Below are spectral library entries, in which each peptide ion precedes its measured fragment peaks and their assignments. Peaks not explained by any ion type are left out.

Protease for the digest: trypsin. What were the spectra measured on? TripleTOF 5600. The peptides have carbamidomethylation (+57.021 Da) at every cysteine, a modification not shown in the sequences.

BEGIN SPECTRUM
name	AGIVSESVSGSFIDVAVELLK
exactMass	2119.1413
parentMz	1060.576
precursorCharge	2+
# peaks
2120.143:100 = p
1377.761:24 = y13
1290.740:11 = y12
743.402:7 = b8
672.438:6 = y6
1146.679:5 = y10
974.460:4 = b11
1563.855:4 = y15
1476.828:4 = y14
502.322:4 = y4
1234.615:3 = b13
1779.944:3 = y17
725.396:3 = b8-H2O
886.518:3 = y8
999.621:3 = y9
260.192:3 = y2
529.297:2 = a6
428.250:2 = b5
557.289:2 = b6
341.219:2 = b4
410.235:2 = b5-H2O
373.284:2 = y3
644.333:2 = b7
END SPECTRUM
Probability: 0.99

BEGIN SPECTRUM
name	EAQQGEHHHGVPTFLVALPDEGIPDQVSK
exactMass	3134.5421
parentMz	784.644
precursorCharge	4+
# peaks
673.349:100 = y6
1951.984:31 = b18
1555.707:28 = b14
1668.788:25 = b15
1184.578:20 = y11
341.146:19 = internal-PDQ
1767.859:18 = b16
399.153:18 = internal-PDEG
843.453:18 = y8
1210.521:17 = b11
342.131:13 = internal-PDE
651.334:11 = b18+++
769.349:10 = b14-H2O++
2350.115:10 = b22
1838.888:10 = b17
234.144:8 = y2
1390.642:8 = b13-H2O
213.087:8 = internal-PD
972.494:7 = y9
1297.667:6 = y12
1087.527:6 = y10
3135.532:5 = p
605.775:5 = b11++
826.398:5 = b15-NH3++
1166.586:5 = y11-H2O
576.297:5 = y5
461.266:4 = y4
337.181:4 = y6++
589.955:4 = b16+++
1368.703:4 = y13
311.132:3 = b3-H2O
314.145:3 = internal-QQG
333.216:3 = y3
END SPECTRUM
Probability: 0.99

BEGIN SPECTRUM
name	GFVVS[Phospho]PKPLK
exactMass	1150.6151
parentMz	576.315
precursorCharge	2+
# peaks
357.250:100 = y3
527.330:86 = p-H3PO4++
750.497:70 = y7-H3PO4
304.165:51 = b3
177.102:49 = a2
849.559:43 = y8-H3PO4
582.398:43 = y5
120.081:43 = immonium F
749.393:38 = y6
147.114:36 = y1
205.097:35 = b2
848.473:34 = y7
129.102:26 = y1-H2O
947.537:21 = y8
211.146:18 = internal-PL
485.345:18 = y4
651.424:17 = y6-H3PO4
183.150:17 = internal-PL-CO
795.395:17 = b7
END SPECTRUM
Probability: 0.99

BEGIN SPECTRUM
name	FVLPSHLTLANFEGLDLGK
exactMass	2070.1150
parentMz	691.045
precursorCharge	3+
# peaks
219.148:100 = a2
602.351:88 = y6
247.143:87 = b2
120.081:78 = immonium F
1824.991:68 = y17
731.396:68 = y7
1711.900:52 = y16
2071.137:48 = p
878.455:43 = y8
317.217:40 = y3
992.502:39 = y9
1063.542:27 = y10
1079.623:27 = b10
432.247:24 = y4
204.134:23 = y2
360.229:20 = b3
1277.677:19 = y12
435.237:19 = internal-LPSH
713.382:18 = y7-H2O
1176.631:17 = y11
536.283:17 = internal-PSHLT
904.495:15 = y17-NH3++
895.503:13 = b8
847.948:12 = y16-NH3++
1008.583:11 = b9
110.071:11 = immonium H
764.413:10 = y14++
1193.676:9 = b11
1340.740:8 = b12
229.118:7 = internal-LD
962.548:7 = y18++
415.180:7 = internal-EGLD
1046.515:7 = y10-NH3
225.100:6 = internal-SH
975.474:6 = y9-NH3
1390.780:6 = y13
1260.661:6 = y12-NH3
END SPECTRUM
Probability: 0.99

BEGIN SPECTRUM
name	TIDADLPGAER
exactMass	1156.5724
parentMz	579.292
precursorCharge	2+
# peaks
943.449:100 = y9
529.269:58 = y5
187.143:43 = a2
642.356:37 = y6
215.137:19 = b2
828.422:18 = y8
757.389:17 = y7
330.168:12 = b3
175.117:9 = y1
326.172:9 = internal-DLP
512.250:6 = y5-NH3
226.118:5 = internal-PGA
624.343:5 = y6-H2O
355.160:5 = internal-PGAE
432.215:5 = y4
629.311:5 = b6
516.230:4 = b5
187.070:4 = internal-DA
611.299:4 = b6-H2O
415.189:3 = y4-NH3
925.431:1 = y9-H2O
END SPECTRUM
Probability: 0.99